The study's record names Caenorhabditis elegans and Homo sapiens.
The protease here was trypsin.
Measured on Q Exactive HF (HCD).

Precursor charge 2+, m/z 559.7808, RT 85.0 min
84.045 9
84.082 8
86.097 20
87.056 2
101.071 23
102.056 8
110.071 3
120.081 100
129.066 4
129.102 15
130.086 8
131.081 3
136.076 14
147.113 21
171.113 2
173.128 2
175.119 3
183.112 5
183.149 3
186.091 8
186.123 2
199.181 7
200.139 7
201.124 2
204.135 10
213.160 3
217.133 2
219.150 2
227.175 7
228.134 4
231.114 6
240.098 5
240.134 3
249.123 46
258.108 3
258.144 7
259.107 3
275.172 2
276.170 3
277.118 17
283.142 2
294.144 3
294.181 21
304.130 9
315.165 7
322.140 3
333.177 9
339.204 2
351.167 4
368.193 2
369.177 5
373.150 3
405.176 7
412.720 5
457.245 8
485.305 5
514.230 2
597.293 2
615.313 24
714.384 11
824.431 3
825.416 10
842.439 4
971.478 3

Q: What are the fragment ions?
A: {"y1 +K": 147.113, "y2 +F": 294.181, "y3 +Y": 457.245, "y5 +GT": 615.313, "y6 +V": 714.384, "y7 +Q": 842.439, "y8 +E": 971.478, "b2 +FE": 277.118, "b3 +Q": 405.176, "y1-18": 129.102, "y1-17": 130.086, "y2-18": 276.170, "y7-18": 824.431, "y7-17": 825.416, "y7-18(2+)": 412.720, "b2-18": 259.107, "a2": 249.123, "internal QV-28": 200.139, "internal QV": 228.134, "internal EQ-18": 240.098, "internal VGT-18": 240.134, "internal EQ": 258.108, "internal VGT": 258.144, "internal GTY-18": 304.130, "internal GTY": 322.140, "Imm-E-18": 84.045, "Imm-K-17": 84.082, "Imm-Q": 101.071, "Imm-E": 102.056, "Imm-F": 120.081, "Imm-Y": 136.076}

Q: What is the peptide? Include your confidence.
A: FEQVGTYFK
Confidence in the match: near certain
Also possible: none close

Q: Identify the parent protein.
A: Decapping nuclease (eol-1, A5JYX9, Caenorhabditis elegans), residues 7 to 15.

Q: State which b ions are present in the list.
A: b2 and b3.

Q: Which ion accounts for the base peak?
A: m/z 120.081 represents Imm-F, namely the immonium ion of phenylalanine.